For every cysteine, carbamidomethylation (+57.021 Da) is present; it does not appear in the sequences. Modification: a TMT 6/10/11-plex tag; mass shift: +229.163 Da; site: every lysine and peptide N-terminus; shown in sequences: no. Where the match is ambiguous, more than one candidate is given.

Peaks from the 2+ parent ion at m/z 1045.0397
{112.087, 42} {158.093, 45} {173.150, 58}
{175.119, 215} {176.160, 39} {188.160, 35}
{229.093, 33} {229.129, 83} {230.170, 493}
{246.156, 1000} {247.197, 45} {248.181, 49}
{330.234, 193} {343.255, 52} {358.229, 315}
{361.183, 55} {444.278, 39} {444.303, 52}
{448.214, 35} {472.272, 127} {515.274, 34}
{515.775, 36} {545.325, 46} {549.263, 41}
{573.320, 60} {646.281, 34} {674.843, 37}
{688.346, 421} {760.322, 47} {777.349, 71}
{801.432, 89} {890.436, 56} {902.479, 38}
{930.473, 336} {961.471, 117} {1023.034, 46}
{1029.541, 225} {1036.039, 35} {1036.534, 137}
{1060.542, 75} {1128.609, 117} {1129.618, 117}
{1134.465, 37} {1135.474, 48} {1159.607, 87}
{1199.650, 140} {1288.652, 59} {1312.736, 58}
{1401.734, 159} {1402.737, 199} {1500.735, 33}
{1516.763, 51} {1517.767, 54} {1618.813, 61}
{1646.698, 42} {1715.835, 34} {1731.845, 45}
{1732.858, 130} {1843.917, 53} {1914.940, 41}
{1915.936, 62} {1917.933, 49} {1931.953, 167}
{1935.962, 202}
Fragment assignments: {"175.12": "y1", "246.16": "y2", "361.18": "y3", "448.21": "y4", "549.26": "y5", "777.35": "y7", "890.44": "y8", "961.47": "y9", "1060.54": "y10", "1159.61": "y11", "1288.65": "y12", "1401.73": "y13", "1516.76": "y14", "1731.85": "y16", "358.23": "b1", "472.27": "b2", "573.32": "b3", "688.35": "b4", "801.43": "b5", "930.47": "b6", "1029.54": "b7", "1128.61": "b8", "1199.65": "b9", "1312.74": "b10", "1843.92": "b15", "158.09": "y1-NH3", "229.13": "y2-NH3", "646.28": "y6-NH3", "760.32": "y7-NH3", "330.23": "a1", "444.28": "a2", "545.33": "a3", "902.48": "a6", "1036.04": "parent-H2O++", "1036.53": "parent-NH3++", "229.09": "NN internal", "112.09": "immonium R-NH3", "230.17": "intact tag", "1129.62": "b8 13C", "1402.74": "y13 13C", "1517.77": "y14 13C"}
Call: QNTDLEVVAINNTSDAR, probability 0.99
Formula: C83[13C]4H146N25[15N]O33
Calculated monoisotopic mass: 2088.0650 Da
Matched intensity: 80%
Bond coverage: 15 of 16
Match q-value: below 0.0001
Neutral mass: 2088.065 Da
Order not shown by the fragments: none

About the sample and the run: The sample originates from Synechococcus elongatus PCC 7942 = FACHB-805. Conditions of this sample: strain: PCC 7942; method: TMT labelling, nanoLC-MS/MS Q Exactive HF-X, HCD DDA; mixed conditions: uninduced, 2 h induced, 4 h induced degron system (3 replicates each). Digest: trypsin.